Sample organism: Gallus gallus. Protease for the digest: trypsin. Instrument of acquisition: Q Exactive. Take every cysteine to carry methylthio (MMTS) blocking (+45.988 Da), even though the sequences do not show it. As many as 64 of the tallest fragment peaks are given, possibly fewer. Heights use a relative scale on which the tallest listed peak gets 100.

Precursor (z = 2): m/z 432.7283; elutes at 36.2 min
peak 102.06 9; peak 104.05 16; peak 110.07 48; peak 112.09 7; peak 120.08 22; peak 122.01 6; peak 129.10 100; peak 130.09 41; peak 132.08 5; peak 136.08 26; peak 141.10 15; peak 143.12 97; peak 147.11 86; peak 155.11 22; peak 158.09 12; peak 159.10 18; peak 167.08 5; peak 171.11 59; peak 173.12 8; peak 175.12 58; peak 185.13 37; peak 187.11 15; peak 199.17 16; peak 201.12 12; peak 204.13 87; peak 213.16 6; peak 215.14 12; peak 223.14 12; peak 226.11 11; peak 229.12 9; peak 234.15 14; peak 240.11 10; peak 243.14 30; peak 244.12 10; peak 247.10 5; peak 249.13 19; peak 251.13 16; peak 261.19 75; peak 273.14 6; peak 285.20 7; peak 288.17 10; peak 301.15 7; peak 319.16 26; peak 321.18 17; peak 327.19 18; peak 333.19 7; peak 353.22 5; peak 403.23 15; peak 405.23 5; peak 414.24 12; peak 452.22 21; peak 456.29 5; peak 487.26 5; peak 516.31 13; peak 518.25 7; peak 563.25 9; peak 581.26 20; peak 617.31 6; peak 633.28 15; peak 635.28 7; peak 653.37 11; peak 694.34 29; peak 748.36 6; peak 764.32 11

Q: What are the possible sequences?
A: AVIEMSSK
Estimated confidence: 99%

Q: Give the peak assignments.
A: imm. E 102.06, imm. M 104.05, a2 143.12, y1 147.11, b2 171.11, y2 234.15, y3 321.18, y4 452.22, y5-18 563.25, y5 581.26, y6 694.34

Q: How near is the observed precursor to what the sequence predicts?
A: -0.2 ppm, based on a calculated m/z of 432.7284.

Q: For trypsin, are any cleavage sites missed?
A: No missed sites.

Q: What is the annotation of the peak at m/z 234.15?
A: mz=234.15; ion=y2; description=the last 2 residues (SK), charge 1+

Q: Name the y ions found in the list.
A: y1, y2, y3, y4, y5 and y6.